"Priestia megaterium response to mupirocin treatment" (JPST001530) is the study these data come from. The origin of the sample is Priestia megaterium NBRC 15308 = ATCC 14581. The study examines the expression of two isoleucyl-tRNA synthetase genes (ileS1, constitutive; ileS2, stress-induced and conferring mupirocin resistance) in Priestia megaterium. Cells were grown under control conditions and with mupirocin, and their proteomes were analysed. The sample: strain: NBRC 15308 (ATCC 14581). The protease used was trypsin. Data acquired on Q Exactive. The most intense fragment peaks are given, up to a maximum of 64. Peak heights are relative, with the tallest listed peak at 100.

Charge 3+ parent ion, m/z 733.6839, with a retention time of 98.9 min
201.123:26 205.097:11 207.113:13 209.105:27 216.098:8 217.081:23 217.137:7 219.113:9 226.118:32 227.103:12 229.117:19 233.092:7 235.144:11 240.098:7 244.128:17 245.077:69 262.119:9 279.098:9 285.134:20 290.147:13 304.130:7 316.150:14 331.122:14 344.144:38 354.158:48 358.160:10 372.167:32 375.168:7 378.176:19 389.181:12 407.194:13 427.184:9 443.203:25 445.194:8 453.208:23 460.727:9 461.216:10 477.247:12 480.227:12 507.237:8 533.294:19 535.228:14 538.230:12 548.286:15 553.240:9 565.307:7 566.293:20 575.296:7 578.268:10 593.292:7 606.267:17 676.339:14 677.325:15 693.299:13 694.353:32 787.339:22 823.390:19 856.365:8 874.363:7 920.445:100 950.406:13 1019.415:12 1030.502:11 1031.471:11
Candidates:
- GFGFALIGGDTDQPEQLYDR: 0.90
Formula: C98H143N25O33
Precursor mass error: +0.8 ppm
Organism: Priestia megaterium
Residues whose order the peaks leave open: G1-F2, F4-A5, L6-Q13, D19-R20
Assigned peaks:
| m/z | ion |
|---|---|
| 290.147 | y2 |
| 453.208 | y3 |
| 566.293 | y4 |
| 694.353 | y5 |
| 823.390 | y6 |
| 920.445 | y7 |
| 460.727 | y7++ |
| 205.097 | b2 |
| 262.119 | b3 |
| 480.227 | b5 |
| 548.286 | y4-H2O |
| 676.339 | y5-H2O |
| 677.325 | y5-NH3 |
| 1030.502 | y8-H2O |
| 1031.471 | y8-NH3 |
| 575.296 | b6-H2O |
| 331.122 | internal GGDT |